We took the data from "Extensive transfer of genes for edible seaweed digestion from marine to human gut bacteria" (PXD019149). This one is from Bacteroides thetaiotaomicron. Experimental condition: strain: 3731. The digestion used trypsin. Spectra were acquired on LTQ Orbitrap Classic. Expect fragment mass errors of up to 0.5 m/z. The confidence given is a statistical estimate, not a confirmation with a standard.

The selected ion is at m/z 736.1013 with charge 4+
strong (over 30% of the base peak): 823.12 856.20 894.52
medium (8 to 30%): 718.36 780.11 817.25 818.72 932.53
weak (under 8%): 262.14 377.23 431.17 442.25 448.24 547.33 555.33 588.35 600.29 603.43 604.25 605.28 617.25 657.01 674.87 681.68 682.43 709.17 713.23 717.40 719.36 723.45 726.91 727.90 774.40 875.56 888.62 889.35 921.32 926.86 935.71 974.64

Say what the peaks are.
y5 at 547.33 | y7 at 774.40 | y8 at 875.56 | y9 at 974.64 | y16++ at 818.72 | y22+++ at 780.11 | y24+++ at 856.20 | y25+++ at 894.52 | b2 at 262.14 | b3 at 377.23 | b6 at 718.36 | a4 at 448.24 | y23+++ or b15++ at 823.12 | b26+++ or y26+++ at 932.53 | b6 iso1 at 719.36

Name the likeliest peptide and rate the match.
FNDVELSDEEKPGNAHNAVTNIGDDLK, 0.99

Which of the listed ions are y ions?
y5, y7, y8, y9, y16, y22, y24 and y25.

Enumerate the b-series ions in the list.
b2, b3 and b6.